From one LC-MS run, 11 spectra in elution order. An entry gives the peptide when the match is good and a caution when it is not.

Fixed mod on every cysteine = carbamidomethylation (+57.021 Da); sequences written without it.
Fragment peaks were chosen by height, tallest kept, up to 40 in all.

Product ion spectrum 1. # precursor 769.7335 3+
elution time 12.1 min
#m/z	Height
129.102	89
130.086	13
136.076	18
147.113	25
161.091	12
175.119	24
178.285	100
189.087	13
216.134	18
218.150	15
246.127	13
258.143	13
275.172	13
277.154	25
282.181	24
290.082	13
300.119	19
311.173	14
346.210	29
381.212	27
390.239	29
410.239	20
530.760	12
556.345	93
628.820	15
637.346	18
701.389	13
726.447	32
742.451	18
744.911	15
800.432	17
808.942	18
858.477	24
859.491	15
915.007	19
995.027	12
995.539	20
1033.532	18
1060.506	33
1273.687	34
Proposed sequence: TSECIVQSKPVERPSVQYAK as its M+1 isotope (confidence 0.99)
Assigned peaks: 129.102: y1-H2O, 130.086: y1-NH3, 136.076: immonium Y, 147.113: y1, 161.091: a2, 189.087: b2, 218.150: y2, 300.119: b3-H2O, 381.212: y3, 637.346: y11(2+), 701.389: y12(2+), 744.911: y13(2+), 800.432: y14-NH3(2+), 808.942: y14(2+), 858.477: y15(2+), 915.007: y16(2+), 995.027: y17(2+), 1273.687: y11

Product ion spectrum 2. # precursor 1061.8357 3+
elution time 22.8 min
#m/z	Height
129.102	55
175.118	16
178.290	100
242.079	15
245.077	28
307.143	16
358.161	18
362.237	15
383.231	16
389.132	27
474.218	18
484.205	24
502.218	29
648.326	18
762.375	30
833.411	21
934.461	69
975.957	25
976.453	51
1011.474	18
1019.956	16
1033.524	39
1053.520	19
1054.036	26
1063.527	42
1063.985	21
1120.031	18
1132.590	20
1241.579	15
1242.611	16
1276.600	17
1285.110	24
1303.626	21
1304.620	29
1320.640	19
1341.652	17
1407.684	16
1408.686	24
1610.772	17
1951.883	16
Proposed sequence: GSDELLSGSVLSSPN(+0.98)SNMSGMVVTANGNDSKK (confidence 0.50); alternatively GSDELLSGSVLSSPNSN(+0.98)MSGMVVTANGNDSKK (confidence 0.45)
Positional isomers that this scan does not fully resolve.
Assigned peaks (best match): 129.102: y1-H2O, 242.079: b3-H2O, 245.077: int. DE, 358.161: int. DEL, 362.237: y3, 389.132: b4, 474.218: a5, 484.205: b5-H2O, 502.218: b5, 648.326: y6, 762.375: y7, 833.411: y8, 934.461: y9, 976.453: y19(2+), 1019.956: y20(2+), 1033.524: y10, 1120.031: y22(2+), 1132.590: y11, 1241.579: y25(2+), 1276.600: y26-NH3(2+), 1285.110: y26(2+), 1303.626: y13-NH3, 1304.620: y13-NH3 isotope, 1320.640: y13, 1341.652: y27(2+), 1407.684: y14, 1408.686: y14 isotope, 1951.883: y19

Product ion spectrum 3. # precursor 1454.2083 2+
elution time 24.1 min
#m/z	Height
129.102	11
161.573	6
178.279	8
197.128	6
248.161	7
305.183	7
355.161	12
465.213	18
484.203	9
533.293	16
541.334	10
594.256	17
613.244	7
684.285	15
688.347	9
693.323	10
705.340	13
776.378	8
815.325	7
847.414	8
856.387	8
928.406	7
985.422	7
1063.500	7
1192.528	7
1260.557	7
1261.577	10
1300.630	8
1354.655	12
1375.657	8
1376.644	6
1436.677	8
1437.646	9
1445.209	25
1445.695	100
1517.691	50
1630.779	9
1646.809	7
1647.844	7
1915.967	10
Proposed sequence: QAPVRPEQGQGLAN(+0.98)SIGAFEYVECSAK (confidence 0.25); alternatively QAPVRPEQ(+0.98)GQGLANSIGAFEYVECSAK (confidence 0.25); alternatively QAPVRPEQGQ(+0.98)GLANSIGAFEYVECSAK (confidence 0.20); alternatively QAPVRPEQGQGLANSIGAFEYVECSAK as its M+1 isotope (confidence 0.10)
Assigned peaks (best match): 129.102: y1-H2O, 197.128: int. PV, 305.183: y3, 355.161: int. PEQ, 465.213: y4, 594.256: y5, 693.323: y6, 856.387: y7, 985.422: y8, 1260.557: y11, 1354.655: y25(2+), 1445.695: parent-NH3(2+), 1647.844: b16

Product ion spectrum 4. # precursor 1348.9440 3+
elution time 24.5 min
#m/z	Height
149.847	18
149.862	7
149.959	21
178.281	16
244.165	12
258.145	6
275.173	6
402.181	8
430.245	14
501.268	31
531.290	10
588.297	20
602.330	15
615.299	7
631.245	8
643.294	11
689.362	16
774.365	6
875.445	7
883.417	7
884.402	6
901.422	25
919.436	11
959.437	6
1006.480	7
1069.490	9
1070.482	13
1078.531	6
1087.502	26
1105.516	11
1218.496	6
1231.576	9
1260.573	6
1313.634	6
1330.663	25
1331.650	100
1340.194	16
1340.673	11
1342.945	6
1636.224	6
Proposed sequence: YTHNDSIQCVSYNPVTHQLASCSSSDFGLWSPEQK as its M+2 isotope (confidence 0.55)
Assigned peaks: 258.145: y2-NH3, 275.173: y2, 402.181: b3, 501.268: y4, 588.297: y5, 631.245: b5, 774.365: y6, 884.402: y16-H2O(2+), 959.437: b8, 1218.496: b10

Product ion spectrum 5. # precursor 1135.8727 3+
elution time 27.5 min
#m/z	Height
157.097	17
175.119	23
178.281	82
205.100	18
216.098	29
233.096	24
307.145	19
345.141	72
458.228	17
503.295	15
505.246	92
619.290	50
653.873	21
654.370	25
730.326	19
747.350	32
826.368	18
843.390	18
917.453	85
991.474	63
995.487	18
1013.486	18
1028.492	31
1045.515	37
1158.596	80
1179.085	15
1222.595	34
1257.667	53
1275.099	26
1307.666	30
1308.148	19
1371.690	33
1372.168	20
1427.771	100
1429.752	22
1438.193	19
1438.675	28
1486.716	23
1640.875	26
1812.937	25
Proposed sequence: TMISPPQTPENADEMSPDAFLASVEKDAKER as its M+1 isotope (confidence 0.60)
Assigned peaks: 175.119: y1, 205.100: a2, 233.096: b2, 503.295: y4, 1275.099: y23(2+), 1486.716: y27(2+)

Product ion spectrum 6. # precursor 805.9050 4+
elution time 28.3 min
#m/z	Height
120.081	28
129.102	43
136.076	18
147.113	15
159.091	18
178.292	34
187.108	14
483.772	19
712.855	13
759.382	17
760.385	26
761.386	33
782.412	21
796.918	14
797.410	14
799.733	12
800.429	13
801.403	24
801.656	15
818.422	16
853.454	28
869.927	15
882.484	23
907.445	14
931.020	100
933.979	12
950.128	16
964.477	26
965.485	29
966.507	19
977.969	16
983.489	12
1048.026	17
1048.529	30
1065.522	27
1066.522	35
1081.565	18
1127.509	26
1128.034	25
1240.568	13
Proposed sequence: TGTLHEACEQLLKEQSELADLAEHIQQK as its M+1 isotope (confidence 0.90)
Assigned peaks: 129.102: y1-H2O, 147.113: y1, 483.772: y8(2+), 782.412: y6, 801.403: parent-NH3(4+), 801.656: parent-NH3(4+) isotope, 853.454: y7, 869.927: b15(2+), 933.979: y16(2+), 977.969: b17(2+), 1081.565: y9, 1240.568: b11

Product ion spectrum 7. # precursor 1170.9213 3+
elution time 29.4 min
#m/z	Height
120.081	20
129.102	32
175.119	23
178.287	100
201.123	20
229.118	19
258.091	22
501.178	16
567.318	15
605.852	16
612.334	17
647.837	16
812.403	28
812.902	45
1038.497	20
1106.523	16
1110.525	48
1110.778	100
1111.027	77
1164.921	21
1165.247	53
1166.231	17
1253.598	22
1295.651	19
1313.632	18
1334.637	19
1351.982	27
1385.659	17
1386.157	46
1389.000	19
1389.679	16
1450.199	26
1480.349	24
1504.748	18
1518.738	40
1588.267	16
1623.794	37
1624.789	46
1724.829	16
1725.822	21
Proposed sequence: DLLNGVKPQDVDFATTATPTQMKEMFQSAGIR as its M+1 isotope (confidence 0.80); alternatively DLLNGVKPQ(+0.98)DVDFATTATPTQMKEMFQSAGIR (confidence 0.05)
The 1 Da shift has two readings: isotope or deamidation.
Assigned peaks (best match): 120.081: immonium F, 175.119: y1, 201.123: a2, 229.118: b2, 612.334: b6, 647.837: b12(2+), 812.403: y14(2+), 812.902: y14(2+) isotope, 1038.497: y9, 1164.921: parent-NH3(3+), 1165.247: parent-NH3(3+) isotope, 1385.659: y25(2+), 1386.157: y25(2+) isotope, 1518.738: y28-H2O(2+), 1623.794: y14, 1624.789: y14 isotope, 1724.829: y15, 1725.822: y15 isotope

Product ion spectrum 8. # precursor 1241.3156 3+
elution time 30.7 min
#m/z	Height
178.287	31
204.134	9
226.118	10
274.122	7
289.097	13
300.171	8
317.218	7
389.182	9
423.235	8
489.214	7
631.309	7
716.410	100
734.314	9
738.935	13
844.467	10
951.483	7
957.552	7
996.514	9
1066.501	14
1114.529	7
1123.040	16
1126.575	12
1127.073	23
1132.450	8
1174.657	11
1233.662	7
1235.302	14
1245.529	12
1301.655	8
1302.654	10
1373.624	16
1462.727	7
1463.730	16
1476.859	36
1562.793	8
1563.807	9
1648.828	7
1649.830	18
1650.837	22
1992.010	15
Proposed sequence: LCYNSNHENLKPQYLEQLPAQLKQFSLFLGK as its M+1 isotope (confidence 0.90)
Assigned peaks: 204.134: y2, 274.122: b2, 317.218: y3, 389.182: int. PQY, 631.309: int. PQYLE, 738.935: y13(2+), 1066.501: b17(2+), 1114.529: b18-NH3(2+), 1123.040: b18(2+), 1132.450: b9, 1174.657: y20(2+), 1235.302: parent-NH3(3+), 1245.529: b10, 1373.624: b11, 1476.859: y13

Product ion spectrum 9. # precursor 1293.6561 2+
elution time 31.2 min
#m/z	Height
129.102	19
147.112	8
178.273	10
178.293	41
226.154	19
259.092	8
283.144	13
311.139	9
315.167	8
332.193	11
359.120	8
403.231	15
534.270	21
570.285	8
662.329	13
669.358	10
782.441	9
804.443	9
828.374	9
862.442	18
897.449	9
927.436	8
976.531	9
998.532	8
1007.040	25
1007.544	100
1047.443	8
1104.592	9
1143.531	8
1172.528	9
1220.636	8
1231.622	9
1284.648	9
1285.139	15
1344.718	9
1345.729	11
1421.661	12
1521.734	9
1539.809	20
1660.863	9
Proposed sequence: FYFDPKQTDVLQQLSIQMANAK as its M+1 isotope (confidence 0.70); alternatively FYFDPKQTDVLQ(+0.98)QLSIQMANAK (confidence 0.10); alternatively FYFDPKQTDVLQQ(+0.98)LSIQMANAK (confidence 0.05)
The 1 Da shift has two readings: isotope or deamidation.
Assigned peaks (best match): 129.102: y1-H2O, 147.112: y1, 283.144: a2, 311.139: b2, 315.167: y3-NH3, 332.193: y3, 403.231: y4, 534.270: y5, 570.285: int. PKQTD, 662.329: y6, 669.358: int. PKQTDV, 862.442: y8, 897.449: b15-NH3(2+), 998.532: y18-NH3(2+), 1007.040: y18(2+), 1007.544: y18(2+) isotope, 1284.648: parent-NH3(2+), 1285.139: parent-NH3(2+) isotope, 1344.718: y12, 1345.729: y12 isotope

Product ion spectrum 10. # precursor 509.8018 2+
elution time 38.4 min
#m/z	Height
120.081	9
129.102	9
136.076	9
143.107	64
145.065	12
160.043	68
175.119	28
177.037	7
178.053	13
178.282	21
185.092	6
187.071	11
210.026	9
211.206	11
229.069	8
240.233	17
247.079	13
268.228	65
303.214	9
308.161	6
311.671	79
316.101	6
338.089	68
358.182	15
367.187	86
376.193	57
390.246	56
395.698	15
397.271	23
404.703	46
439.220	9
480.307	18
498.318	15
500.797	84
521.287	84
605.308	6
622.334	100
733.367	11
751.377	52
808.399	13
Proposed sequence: (+210.20)-GETMSKR (confidence 0.90)
Assigned peaks: 175.119: y1, 240.233: a1, 268.228: b1, 303.214: y2, 311.671: y5(2+), 367.187: y6-H2O(2+), 376.193: y6(2+), 390.246: y3, 397.271: b2, 480.307: b3-H2O, 498.318: b3, 500.797: parent-H2O(2+), 521.287: y4, 605.308: y5-NH3, 622.334: y5, 733.367: y6-H2O, 751.377: y6

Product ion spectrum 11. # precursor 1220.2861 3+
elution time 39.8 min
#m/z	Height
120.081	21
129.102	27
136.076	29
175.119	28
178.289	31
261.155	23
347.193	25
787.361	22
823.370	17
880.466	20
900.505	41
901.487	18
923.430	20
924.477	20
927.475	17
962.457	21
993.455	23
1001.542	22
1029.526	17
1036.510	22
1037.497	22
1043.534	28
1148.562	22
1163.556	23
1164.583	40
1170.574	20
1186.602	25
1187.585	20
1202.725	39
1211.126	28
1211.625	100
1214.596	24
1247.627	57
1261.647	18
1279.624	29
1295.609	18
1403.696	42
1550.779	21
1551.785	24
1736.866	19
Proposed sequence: SGTKAFMEALQAGADISMIGQFGVGFYSAYLVAEK as its M+1 isotope (confidence 0.80); alternatively SGTKAFMEALQAGADISMIGQ(+0.98)FGVGFYSAYLVAEK (confidence 0.10)
The 1 Da shift has two readings: isotope or deamidation.
Assigned peaks (best match): 120.081: immonium F, 129.102: y1-H2O, 136.076: immonium Y, 347.193: y3, 880.466: y8, 923.430: b9, 1036.510: b10, 1043.534: y9, 1164.583: b11, 1247.627: y11, 1403.696: y13, 1550.779: y14, 1551.785: y14 isotope

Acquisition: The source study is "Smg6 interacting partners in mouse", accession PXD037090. The biological material was derived from Mus musculus. Digestion was done with trypsin. Spectra were acquired by HCD fragmentation; the instrument was LTQ Orbitrap Elite.